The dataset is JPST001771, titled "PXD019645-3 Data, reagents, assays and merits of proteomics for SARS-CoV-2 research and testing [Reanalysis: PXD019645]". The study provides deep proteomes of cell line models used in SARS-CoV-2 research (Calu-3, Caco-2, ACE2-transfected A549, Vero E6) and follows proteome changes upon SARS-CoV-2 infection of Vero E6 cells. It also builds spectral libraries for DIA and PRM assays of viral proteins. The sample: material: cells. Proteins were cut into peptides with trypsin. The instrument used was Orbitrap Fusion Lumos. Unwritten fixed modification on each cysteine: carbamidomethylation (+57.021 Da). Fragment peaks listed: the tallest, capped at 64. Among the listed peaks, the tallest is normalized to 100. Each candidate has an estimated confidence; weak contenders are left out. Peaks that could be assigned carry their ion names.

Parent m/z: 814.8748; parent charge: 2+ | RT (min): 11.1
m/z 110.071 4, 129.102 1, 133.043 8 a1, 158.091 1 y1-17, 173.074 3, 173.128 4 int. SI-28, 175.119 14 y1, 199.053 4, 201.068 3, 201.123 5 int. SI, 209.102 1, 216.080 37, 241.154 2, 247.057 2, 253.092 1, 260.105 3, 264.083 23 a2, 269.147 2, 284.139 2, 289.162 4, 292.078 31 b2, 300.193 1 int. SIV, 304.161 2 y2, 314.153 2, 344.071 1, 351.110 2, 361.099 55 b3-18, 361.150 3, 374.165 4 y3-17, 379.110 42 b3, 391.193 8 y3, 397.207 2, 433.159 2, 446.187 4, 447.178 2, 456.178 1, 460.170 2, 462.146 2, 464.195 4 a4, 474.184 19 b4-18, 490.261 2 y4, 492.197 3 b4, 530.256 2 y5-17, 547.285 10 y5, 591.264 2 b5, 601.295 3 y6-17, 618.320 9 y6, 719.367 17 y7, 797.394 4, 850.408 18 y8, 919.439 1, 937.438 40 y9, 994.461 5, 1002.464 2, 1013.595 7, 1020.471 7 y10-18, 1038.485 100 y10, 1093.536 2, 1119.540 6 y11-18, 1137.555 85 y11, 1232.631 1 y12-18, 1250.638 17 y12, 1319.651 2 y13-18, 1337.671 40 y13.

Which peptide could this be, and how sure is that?
CMSIVTSMTAGVSER (99%)

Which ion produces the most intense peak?
The peak at m/z 1038.485 comes from y10, that is, the last 10 residues (TSMTAGVSER), charge 1+.